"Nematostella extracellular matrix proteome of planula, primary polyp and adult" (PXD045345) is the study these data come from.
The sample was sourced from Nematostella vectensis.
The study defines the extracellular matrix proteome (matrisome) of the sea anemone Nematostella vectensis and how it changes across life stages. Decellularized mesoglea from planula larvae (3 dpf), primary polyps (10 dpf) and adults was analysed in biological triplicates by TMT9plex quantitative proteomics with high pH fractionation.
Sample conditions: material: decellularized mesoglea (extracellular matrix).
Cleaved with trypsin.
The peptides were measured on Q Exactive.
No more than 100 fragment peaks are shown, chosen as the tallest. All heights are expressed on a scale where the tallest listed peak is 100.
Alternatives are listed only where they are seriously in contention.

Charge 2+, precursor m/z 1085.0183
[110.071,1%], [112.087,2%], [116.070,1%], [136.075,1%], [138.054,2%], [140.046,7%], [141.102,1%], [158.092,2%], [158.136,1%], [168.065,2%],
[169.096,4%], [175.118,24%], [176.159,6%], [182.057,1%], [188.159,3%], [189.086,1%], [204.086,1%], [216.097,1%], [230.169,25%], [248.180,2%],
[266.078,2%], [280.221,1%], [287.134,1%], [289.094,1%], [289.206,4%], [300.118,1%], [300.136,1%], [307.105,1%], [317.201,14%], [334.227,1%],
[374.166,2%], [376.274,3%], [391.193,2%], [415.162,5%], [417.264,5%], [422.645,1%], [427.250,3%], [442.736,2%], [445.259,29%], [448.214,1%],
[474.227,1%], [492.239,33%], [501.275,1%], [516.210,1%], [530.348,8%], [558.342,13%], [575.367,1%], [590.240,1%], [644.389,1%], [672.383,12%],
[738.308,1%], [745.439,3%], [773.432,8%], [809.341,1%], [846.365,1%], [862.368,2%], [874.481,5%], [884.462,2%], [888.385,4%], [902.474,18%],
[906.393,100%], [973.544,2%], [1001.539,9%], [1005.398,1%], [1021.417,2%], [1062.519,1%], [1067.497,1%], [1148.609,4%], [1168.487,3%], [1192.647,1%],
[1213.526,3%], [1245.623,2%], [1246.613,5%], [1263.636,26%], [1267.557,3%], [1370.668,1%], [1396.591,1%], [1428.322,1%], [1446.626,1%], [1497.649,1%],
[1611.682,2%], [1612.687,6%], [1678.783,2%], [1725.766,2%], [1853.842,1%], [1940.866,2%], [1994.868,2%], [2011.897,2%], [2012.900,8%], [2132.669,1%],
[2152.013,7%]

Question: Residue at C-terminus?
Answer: That is arginine (R).

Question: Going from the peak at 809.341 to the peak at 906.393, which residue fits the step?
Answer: gap=97.052; residue=proline (P); residue mass=97.053

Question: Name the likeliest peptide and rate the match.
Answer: [+229.1629]-SQINTEVFDPAMDTSER 99%

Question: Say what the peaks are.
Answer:
- 112.09: immonium R-NH3
- 141.10: internal PA-CO
- 158.09: y1-NH3
- 169.10: internal PA
- 175.12: y1
- 189.09: internal TS
- 216.10: internal NT
- 230.17: cleaved tag
- 287.13: y2-NH3
- 289.21: a1
- 300.14: internal PAM
- 317.20: b1
- 374.17: y3-NH3
- 391.19: y3
- 415.16: internal DPAM
- 417.26: a2
- 427.25: b2-H2O
- 445.26: b2
- 474.23: y4-H2O
- 492.24: y4
- 516.21: internal PAMDT
- 530.35: a3
- 558.34: b3
- 590.24: y5-NH3
- 644.39: a4
- 672.38: b4
- 738.31: y6
- 745.44: a5
- 773.43: b5
- 809.34: y7
- 874.48: a6
- 884.46: b6-H2O
- 888.39: y8-H2O
- 902.47: b6
- 906.39: y8
- 973.54: a7
- 1001.54: b7
- 1021.42: y9
- 1148.61: b8
- 1168.49: y10
- 1245.62: b9-H2O
- 1246.61: b9-NH3
- 1263.64: b9
- 1267.56: y11
- 1396.59: y12
- 1497.65: y13
- 1611.68: y14

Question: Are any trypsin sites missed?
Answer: Missed cleavages: none.

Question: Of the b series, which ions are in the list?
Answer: b1, b2, b3, b4, b5, b6, b7, b8 and b9.

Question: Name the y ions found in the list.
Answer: y1, y3, y4, y6, y7, y8, y9, y10, y11, y12, y13 and y14.